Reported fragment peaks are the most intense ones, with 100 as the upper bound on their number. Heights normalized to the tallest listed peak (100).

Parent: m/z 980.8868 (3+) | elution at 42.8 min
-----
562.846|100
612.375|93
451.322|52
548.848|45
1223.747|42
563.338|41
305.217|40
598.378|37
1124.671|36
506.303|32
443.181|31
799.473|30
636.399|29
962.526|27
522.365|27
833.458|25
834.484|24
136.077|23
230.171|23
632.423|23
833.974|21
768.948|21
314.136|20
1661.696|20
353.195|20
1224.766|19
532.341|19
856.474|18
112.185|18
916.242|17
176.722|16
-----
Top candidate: [+304.2071]-K[+304.2071]C[+57.0215]NLVPTDEITVYYNAK[+304.2071], probability 99%
Chemical formula: C114[13C]21H217N25[15N]6O38S
Theoretical neutral mass: 2939.6248 Da
Precursor error: +4.7 ppm
Backbone bonds with an ion: 10 of 16
Protein: Isoleucine--tRNA ligase, cytoplasmic (Iars1, Q8BU30)
Location: 1000-1016
Residues whose order the peaks leave open: K1-N3, P6-D8, I10-V12
Ions assigned:
136.077  imm. Y
305.217  tag ion
314.136  internal PTD
443.181  internal PTDE
451.322  y1
506.303  b3++
522.365  y2
562.846  b4++
612.375  b5++
636.399  y3
768.948  b8++
799.473  y4
833.458  b9++
962.526  y5
1124.671  b4
1223.747  b5

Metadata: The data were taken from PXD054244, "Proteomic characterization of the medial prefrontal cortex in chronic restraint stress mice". The material is from Mus musculus. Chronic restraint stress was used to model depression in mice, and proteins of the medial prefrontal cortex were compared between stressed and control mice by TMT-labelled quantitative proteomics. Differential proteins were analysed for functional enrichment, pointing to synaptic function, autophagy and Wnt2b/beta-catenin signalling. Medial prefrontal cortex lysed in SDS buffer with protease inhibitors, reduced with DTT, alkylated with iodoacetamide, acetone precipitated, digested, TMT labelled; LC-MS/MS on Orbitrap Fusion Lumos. The sample: material: medial prefrontal cortex. The peptides result from digestion with trypsin. Analysis was carried out on Orbitrap Fusion Lumos.